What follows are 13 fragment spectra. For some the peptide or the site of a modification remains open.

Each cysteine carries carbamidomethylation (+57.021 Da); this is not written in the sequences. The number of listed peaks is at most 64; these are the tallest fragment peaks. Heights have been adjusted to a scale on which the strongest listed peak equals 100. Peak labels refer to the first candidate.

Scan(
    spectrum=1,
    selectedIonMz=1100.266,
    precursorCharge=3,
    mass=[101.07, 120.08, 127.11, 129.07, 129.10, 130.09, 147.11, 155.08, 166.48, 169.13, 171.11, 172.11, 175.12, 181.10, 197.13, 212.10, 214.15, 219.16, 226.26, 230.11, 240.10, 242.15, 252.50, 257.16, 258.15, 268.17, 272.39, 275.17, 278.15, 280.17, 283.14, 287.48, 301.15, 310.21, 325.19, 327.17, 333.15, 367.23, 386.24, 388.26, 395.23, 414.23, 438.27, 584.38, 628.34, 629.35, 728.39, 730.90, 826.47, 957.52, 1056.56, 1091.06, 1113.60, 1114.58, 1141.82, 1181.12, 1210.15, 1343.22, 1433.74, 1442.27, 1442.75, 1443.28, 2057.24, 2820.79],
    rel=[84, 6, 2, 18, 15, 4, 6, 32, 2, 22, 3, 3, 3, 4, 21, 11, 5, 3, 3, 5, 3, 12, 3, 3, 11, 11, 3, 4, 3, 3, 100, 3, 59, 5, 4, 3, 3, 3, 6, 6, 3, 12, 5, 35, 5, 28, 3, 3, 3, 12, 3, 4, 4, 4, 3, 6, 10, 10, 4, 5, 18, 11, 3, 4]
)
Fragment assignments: none made
Interpretation: not identified

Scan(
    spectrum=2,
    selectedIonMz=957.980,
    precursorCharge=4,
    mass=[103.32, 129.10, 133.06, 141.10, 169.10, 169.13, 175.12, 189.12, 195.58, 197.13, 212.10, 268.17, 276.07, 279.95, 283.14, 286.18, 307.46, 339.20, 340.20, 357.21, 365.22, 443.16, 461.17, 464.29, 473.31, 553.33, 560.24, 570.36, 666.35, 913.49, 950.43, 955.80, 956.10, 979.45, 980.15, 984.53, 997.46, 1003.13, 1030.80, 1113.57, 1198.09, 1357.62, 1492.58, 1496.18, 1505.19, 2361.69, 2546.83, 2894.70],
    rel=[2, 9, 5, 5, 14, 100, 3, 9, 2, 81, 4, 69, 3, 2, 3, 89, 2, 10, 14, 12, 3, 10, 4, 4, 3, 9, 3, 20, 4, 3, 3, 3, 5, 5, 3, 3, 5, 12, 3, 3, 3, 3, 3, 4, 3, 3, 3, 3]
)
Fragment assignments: none made
Interpretation: none found

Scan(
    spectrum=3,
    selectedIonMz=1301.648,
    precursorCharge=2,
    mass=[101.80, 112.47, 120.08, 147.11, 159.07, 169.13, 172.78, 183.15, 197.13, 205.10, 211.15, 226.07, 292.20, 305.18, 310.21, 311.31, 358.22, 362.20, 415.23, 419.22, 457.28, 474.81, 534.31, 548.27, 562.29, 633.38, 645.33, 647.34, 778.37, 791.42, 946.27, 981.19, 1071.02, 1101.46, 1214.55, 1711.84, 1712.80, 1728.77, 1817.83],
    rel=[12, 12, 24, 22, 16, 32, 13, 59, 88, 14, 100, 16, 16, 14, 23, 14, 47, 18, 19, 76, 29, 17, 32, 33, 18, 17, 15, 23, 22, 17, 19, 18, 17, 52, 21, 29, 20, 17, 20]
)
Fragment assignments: none made
Interpretation: none found

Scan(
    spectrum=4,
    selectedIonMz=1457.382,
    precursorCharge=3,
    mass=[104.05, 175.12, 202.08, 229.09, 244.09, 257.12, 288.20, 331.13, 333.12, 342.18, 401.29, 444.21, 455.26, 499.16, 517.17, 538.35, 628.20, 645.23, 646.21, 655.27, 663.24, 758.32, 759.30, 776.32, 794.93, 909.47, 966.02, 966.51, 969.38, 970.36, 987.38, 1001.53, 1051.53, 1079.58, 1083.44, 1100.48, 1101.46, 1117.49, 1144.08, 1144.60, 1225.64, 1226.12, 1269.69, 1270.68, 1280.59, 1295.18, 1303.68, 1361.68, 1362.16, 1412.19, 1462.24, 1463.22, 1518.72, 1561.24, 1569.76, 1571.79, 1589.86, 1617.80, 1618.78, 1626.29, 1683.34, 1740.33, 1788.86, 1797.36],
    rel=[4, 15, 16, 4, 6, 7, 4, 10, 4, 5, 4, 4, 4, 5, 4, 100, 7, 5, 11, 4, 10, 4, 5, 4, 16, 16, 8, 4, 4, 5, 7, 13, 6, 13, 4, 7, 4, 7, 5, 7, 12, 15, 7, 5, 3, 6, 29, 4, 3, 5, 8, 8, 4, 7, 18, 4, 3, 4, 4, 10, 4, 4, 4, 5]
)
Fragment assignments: none made
Interpretation: unassigned

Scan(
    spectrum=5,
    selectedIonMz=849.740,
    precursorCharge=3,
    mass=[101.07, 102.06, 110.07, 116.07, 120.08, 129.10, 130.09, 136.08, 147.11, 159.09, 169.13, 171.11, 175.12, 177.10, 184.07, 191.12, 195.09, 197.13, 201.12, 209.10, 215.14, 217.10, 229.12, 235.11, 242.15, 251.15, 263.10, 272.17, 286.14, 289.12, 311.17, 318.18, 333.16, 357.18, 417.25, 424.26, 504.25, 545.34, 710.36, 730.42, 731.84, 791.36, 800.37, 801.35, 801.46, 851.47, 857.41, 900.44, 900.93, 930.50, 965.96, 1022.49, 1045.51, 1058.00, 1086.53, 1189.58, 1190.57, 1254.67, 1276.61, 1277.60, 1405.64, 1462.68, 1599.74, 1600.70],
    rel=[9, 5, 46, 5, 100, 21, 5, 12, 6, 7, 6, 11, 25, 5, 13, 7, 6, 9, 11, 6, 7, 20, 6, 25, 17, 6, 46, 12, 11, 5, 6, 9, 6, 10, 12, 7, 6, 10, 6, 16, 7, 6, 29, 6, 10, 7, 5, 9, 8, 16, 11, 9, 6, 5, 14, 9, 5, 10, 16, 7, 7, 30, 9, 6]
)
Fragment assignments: none made
Interpretation: no peptide assigned

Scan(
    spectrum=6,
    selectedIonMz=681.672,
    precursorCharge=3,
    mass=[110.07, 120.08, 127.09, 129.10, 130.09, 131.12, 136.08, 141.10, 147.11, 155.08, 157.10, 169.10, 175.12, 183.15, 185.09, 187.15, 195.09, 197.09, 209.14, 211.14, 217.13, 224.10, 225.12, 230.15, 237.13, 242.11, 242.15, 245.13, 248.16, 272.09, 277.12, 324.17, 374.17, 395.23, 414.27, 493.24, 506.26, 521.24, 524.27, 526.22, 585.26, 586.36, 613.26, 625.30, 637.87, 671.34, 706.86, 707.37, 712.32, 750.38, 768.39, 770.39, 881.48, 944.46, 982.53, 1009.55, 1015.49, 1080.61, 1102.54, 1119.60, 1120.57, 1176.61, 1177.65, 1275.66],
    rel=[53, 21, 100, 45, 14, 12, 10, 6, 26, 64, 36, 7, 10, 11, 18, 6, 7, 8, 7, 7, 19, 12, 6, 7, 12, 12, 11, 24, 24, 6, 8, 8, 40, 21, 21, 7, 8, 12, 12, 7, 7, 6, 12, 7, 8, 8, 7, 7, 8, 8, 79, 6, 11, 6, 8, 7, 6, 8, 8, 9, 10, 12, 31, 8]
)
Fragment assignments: none made
Interpretation: no reliable match

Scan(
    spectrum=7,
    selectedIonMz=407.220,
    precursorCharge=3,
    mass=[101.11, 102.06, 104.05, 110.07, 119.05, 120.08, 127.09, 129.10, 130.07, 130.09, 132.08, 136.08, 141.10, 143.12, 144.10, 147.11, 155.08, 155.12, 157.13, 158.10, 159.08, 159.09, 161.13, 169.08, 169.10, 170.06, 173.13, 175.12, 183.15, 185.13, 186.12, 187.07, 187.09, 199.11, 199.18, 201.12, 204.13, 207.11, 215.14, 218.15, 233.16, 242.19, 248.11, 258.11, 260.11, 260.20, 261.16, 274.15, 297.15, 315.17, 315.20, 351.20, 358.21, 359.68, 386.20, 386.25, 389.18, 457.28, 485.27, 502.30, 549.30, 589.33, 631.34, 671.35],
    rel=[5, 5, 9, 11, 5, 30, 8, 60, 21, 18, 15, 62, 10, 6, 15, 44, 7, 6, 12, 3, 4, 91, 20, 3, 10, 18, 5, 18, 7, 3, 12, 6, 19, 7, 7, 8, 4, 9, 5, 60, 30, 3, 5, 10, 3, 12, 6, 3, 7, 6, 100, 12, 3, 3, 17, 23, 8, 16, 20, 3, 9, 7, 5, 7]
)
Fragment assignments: none made
Interpretation: unassigned

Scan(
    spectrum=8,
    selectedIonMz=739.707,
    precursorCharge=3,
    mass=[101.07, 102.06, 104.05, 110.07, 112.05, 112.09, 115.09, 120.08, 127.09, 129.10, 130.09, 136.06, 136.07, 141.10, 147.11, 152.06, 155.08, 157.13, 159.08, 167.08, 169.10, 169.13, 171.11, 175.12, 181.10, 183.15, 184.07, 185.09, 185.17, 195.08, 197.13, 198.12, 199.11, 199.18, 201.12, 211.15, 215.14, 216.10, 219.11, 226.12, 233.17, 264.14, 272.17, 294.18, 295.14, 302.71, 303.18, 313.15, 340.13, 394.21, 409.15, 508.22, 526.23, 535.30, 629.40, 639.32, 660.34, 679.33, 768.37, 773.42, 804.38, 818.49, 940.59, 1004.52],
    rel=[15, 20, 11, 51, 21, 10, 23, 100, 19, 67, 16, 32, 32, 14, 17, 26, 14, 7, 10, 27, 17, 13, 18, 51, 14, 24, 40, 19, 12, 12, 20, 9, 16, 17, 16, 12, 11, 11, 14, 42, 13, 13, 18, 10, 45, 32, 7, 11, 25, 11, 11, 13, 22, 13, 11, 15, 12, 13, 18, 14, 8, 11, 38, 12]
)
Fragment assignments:
immonium Q: 101.07
immonium E: 102.06
immonium M: 104.05
y(1)-H2O: 129.10
y(1)-NH3: 130.09
y(1): 147.11
b(3)-H3PO4: 340.13
b(5)-H3PO4: 526.23
y(6): 629.40
b(6)-H3PO4: 639.32
b(7)-H3PO4: 768.37
y(9): 940.59
Interpretation: (ac)-MS(ph)PSVLEPQSVPTLVNVGLK
Confidence in the match: 0.60
Also possible: (ac)-MSPS(ph)VLEPQSVPTLVNVGLK (prob. 0.20); other (prob. 0.20)
Positional isomers that this scan does not fully resolve.

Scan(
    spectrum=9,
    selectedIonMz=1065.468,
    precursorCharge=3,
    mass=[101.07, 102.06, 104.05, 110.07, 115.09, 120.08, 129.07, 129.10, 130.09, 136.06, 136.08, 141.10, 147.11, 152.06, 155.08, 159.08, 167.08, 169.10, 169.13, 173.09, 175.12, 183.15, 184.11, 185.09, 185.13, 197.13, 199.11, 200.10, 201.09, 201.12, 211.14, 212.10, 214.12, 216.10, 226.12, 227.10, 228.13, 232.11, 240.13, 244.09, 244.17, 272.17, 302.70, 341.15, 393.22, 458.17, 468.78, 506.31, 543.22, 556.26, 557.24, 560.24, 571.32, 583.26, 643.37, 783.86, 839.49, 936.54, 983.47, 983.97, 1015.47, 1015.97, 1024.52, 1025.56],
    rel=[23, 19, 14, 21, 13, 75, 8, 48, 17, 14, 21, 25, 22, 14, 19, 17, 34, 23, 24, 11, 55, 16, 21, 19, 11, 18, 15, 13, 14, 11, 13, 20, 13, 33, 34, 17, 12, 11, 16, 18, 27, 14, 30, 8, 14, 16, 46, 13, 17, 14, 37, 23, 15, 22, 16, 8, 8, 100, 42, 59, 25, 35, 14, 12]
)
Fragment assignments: none made
Interpretation: unidentified

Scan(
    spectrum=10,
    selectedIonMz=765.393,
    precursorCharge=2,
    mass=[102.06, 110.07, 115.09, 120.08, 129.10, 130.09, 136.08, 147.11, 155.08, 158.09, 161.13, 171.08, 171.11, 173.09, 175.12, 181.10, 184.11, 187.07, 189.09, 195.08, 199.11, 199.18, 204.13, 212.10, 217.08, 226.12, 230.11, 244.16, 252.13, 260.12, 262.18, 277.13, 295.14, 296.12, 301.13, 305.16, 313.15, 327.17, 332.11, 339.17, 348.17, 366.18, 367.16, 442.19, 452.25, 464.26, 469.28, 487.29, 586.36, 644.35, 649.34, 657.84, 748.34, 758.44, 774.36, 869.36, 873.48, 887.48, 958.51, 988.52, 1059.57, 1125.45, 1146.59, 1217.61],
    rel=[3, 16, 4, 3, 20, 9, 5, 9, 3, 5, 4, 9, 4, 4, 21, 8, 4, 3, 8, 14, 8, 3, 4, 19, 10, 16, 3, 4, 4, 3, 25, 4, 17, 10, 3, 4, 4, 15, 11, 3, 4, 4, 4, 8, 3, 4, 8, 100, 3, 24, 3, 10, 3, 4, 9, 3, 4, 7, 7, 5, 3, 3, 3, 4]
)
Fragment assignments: none made
Interpretation: unassigned

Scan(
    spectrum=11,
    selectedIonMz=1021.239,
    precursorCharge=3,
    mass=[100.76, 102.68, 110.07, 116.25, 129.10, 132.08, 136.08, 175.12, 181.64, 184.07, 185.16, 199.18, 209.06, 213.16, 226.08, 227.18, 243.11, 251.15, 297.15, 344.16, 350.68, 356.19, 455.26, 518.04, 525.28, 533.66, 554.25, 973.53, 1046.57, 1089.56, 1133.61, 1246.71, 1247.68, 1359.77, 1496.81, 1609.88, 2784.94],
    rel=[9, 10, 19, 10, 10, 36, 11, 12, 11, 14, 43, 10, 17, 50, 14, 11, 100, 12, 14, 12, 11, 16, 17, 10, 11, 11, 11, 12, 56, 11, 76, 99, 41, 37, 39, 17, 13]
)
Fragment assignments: none made
Interpretation: unknown

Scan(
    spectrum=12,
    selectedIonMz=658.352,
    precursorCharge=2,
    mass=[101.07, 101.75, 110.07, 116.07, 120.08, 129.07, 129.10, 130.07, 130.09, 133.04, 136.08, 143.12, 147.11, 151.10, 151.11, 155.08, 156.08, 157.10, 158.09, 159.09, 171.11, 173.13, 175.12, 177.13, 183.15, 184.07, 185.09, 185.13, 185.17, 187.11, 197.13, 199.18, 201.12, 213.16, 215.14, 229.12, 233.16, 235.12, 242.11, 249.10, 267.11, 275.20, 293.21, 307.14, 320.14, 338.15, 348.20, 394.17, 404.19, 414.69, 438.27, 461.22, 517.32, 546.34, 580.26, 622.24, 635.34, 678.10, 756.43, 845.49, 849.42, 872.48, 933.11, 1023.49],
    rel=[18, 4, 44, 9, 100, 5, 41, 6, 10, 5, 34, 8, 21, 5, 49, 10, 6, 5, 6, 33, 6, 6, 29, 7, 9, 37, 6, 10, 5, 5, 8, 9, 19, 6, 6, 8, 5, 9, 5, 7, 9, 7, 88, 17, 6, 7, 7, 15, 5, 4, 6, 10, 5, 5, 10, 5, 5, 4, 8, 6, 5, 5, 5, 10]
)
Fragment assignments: none made
Interpretation: no confident match

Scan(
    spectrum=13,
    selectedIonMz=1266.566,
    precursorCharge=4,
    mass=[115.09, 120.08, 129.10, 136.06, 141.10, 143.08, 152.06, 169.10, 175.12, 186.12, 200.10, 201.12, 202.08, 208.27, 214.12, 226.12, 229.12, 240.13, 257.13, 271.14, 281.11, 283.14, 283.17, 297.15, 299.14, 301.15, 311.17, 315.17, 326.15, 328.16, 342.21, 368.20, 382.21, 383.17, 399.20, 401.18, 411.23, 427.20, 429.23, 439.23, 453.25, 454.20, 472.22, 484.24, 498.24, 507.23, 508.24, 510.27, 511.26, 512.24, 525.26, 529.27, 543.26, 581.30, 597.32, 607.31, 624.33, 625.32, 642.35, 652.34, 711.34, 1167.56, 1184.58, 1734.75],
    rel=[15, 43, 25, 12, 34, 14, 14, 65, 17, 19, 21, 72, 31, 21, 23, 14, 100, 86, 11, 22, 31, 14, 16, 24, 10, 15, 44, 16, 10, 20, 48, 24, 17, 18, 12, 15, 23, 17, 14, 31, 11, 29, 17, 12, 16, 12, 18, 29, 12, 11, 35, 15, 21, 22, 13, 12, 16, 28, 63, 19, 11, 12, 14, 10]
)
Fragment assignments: none made
Interpretation: none found

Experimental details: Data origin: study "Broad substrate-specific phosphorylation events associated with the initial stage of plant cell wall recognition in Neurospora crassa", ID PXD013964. The material is from Neurospora crassa. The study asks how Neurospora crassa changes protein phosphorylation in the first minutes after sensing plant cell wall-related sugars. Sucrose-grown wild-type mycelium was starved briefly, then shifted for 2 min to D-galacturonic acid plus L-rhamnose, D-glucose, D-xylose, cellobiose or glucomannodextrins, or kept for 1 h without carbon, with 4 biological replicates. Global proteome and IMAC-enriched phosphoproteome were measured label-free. Cleavage enzyme: trypsin. Instrument = Q Exactive.